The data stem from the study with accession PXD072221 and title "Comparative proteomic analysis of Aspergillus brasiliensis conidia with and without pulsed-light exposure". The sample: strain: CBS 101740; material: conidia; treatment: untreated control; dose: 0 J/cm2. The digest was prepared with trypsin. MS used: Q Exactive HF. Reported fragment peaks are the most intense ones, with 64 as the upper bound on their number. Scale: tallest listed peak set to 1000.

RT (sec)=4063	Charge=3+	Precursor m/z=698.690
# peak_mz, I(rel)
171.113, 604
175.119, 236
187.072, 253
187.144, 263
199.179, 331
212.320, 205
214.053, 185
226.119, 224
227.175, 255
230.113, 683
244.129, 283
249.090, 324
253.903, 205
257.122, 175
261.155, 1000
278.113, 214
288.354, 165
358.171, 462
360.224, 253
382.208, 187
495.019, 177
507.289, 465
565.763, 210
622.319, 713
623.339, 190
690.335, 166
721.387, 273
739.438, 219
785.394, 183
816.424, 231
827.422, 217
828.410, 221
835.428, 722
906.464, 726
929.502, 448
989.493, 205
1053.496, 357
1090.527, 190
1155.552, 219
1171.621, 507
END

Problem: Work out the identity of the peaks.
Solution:
261.155 → y(2) +NK
360.224 → y(3) +V
507.289 → y(4) +F
622.319 → y(5) +D
721.387 → y(6) +V
835.428 → y(7) +N
906.464 → y(8) +A
1053.496 → y(9) +M(ox)
171.113 → b(2) +AV
827.422 → b(8)
244.129 → y(2)-17
690.335 → y(12)-17(2+)
382.208 → b(4)-18
187.072 → GE internal
230.113 → TQ internal
249.090 → TM(ox) internal
257.122 → QQ internal
358.171 → TQQ internal

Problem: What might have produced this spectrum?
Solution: AVTQQLGELTM(ox)ANVDFVNK, 99%

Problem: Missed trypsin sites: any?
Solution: Missed sites: 0.

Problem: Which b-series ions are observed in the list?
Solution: b2 and b8.

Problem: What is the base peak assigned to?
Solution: That peak, m/z 261.155, is y(2): the last 2 residues (NK), charge 1+.

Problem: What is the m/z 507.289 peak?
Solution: Ion y(4) is the peak at m/z 507.289: the last 4 residues (FVNK), charge 1+.